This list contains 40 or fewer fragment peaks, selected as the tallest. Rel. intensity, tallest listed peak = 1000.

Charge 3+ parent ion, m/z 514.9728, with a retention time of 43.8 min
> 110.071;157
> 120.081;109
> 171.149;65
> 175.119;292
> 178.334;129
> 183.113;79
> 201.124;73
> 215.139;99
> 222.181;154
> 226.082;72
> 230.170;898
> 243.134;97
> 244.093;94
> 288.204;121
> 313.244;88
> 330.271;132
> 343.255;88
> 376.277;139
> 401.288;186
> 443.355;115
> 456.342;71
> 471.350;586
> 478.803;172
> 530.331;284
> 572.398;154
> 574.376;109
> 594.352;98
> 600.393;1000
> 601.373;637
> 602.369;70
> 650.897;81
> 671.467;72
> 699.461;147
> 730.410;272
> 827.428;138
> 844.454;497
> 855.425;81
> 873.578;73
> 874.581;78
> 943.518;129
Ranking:
- K[TMT6plex]LEVNEAELLR | 0.98
PTMs: a TMT 6/10/11-plex tag on K1
Theoretical neutral mass: 1541.8980 Da
Mass error: -0.9 ppm
Explained intensity: 76%
Backbone bonds with an ion: 9 of 10
Species: Homo sapiens
Residues whose order the peaks leave open: K1-L2
Ion assignments: y1 = 175.12; y2 = 288.20; y3 = 401.29; y4 = 530.33; y5 = 601.37; y6 = 730.41; y7 = 844.45; y8 = 943.52; b2 = 471.35; b3 = 600.39; b4 = 699.46; y7-NH3 = 827.43; a1 = 330.27; a2 = 443.36; a3 = 572.40; a4 = 671.47; internal LE-CO = 215.14; internal NE-H2O = 226.08; internal LE = 243.13; internal NE = 244.09; whole tag = 230.17

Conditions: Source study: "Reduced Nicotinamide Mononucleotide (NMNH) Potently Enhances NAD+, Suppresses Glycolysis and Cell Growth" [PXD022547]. The biological source of the sample is Homo sapiens. Proteolysis was carried out with trypsin. Instrument: Orbitrap Fusion Lumos, HCD.